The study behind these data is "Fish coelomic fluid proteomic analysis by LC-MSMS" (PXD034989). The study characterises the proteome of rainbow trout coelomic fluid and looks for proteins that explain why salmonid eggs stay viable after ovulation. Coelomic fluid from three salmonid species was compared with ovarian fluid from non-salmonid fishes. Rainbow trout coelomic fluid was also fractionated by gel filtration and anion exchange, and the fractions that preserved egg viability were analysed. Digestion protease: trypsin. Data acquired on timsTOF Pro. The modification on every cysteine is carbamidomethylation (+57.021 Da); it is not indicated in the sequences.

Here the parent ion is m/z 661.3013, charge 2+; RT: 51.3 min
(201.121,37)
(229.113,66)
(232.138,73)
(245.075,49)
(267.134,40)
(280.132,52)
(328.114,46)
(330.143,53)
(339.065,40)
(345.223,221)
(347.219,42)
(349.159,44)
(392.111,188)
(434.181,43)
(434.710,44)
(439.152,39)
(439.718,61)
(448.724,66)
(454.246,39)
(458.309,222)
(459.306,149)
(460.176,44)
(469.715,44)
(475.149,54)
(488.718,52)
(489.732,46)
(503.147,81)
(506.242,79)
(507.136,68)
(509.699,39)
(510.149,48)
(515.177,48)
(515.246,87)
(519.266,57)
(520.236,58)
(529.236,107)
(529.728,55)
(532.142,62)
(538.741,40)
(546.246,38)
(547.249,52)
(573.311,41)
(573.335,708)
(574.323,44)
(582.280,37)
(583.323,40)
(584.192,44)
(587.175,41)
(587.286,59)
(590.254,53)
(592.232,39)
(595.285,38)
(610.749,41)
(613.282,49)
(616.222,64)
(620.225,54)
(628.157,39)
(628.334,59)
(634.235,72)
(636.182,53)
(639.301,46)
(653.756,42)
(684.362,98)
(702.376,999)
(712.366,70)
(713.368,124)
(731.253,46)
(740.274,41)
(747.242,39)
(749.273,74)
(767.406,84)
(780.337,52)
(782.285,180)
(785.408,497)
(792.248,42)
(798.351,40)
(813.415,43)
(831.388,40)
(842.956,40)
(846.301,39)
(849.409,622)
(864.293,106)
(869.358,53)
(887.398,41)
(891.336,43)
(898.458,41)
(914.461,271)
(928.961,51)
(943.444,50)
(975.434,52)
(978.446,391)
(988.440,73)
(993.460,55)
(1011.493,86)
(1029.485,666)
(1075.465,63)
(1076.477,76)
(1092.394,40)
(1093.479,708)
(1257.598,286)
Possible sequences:
1. DLDEM(+15.99)EDILGR, 0.99
Elemental formula: C53H88N14O23S; Mass error: +1.0 ppm; Share of listed intensity explained: 56%; Cleavages seen: 8 of 10; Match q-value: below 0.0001
Assigned peaks:
702.376	y6
573.335	y5
1093.479	y9
1029.485	y9-CH4SO
849.409	y7
978.446	y8
914.461	y8-CH4SO
458.309	y4
345.223	y3
392.111	int. DEM(+15.99)
864.293	b7
684.362	y6-H2O
515.246	y9-CH4SO 2+
1076.477	y9-NH3
749.273	b6
232.138	y2
1075.465	y9-H2O
620.225	b5
547.249	y9 2+
245.075	int. DE
489.732	y8 2+
731.253	b6-H2O
538.741	y9-NH3 2+
831.388	y7-H2O
592.232	a5
595.285	y10-NH3 2+
201.121	a2